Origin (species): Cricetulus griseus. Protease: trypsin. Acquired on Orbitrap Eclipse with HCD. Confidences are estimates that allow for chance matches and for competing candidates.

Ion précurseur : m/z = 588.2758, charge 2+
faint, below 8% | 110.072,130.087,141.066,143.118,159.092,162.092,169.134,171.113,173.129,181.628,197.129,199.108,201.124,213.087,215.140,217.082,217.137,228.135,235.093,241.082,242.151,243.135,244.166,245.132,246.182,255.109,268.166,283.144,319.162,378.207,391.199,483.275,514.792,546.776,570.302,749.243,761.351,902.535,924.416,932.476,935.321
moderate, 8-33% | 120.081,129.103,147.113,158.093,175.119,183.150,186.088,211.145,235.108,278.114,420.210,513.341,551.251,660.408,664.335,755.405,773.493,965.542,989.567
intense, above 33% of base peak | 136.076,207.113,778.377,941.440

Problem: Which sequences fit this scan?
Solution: SFYNLMTGDK
Probability correct: 99%

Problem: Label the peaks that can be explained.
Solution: 120.081 imm. F | 129.103 y1-H2O | 130.087 y1-NH3 | 136.076 imm. Y | 147.113 y1 | 207.113 a2 | 217.137 int(LM-CO) | 228.135 int(NL) | 235.108 b2 | 245.132 int(LM) | 278.114 int(YN) | 319.162 y3 | 391.199 int(YNL) | 420.210 y4 | 551.251 y5 | 664.335 y6 | 761.351 y7-NH3 | 778.377 y7 | 924.416 y8-NH3 | 941.440 y8

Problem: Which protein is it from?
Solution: Inositol 1,4,5-trisphosphate receptor (A0A8C2LFY5), residues 1773 to 1782 (shared; other genes: 2).

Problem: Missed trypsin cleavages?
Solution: No site was missed.